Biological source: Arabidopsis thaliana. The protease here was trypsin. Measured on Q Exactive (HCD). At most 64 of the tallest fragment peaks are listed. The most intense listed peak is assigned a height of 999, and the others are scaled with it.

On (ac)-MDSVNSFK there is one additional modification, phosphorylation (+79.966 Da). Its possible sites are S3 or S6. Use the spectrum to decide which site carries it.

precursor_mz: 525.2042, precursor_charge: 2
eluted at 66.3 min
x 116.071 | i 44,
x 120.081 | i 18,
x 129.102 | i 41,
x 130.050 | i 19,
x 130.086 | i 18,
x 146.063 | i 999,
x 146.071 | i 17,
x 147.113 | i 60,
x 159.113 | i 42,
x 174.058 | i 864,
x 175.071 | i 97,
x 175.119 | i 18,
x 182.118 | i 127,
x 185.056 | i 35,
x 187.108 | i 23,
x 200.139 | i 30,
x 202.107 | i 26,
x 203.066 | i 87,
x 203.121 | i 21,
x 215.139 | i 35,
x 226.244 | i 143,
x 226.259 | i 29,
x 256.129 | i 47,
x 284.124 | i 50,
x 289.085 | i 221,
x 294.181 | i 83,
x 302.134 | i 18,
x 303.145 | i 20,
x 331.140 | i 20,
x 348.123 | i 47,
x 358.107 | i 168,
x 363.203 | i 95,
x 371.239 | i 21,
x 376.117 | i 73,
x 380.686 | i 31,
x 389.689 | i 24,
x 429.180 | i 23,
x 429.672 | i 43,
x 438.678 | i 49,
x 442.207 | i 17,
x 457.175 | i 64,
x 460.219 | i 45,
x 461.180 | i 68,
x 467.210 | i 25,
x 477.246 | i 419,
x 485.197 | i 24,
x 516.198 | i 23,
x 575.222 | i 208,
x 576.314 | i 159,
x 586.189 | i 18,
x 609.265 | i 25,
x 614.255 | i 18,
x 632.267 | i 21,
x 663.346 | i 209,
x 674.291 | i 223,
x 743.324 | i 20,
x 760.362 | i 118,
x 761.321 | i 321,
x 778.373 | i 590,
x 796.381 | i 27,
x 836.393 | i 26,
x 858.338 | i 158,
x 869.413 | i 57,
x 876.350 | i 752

Result: site S6, (ac)-MDSVNS(ph)FK. Ion(s) b3 at 376.117, y4 at 575.222 and y5 at 674.291: match for S6, no match for S3.

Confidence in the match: very strong, 99%
Peak labels: 147.11 (y1), 294.18 (y2), 461.18 (y3), 575.22 (y4), 674.29 (y5), 761.32 (y6), 876.35 (y7), 438.68 (y7++), 174.06 (b1), 289.09 (b2), 376.12 (b3), 129.10 (y1-H2O), 130.09 (y1-NH3), 363.20 (y3-H3PO4), 477.25 (y4-H3PO4), 576.31 (y5-H3PO4), 663.35 (y6-H3PO4), 778.37 (y7-H3PO4), 858.34 (y7-H2O), 389.69 (y7-H3PO4++), 429.67 (y7-H2O++), 358.11 (b3-H2O), 457.18 (b4-H2O), 146.06 (a1), 348.12 (a3), 516.20 (parent-H2O++), 159.11 (internal SV-CO), 175.07 (internal DS-CO), 185.06 (internal DS-H2O), 187.11 (internal SV), 203.07 (internal DS), 284.12 (internal DSV-H2O), 302.13 (internal DSV), 120.08 (Imm-F)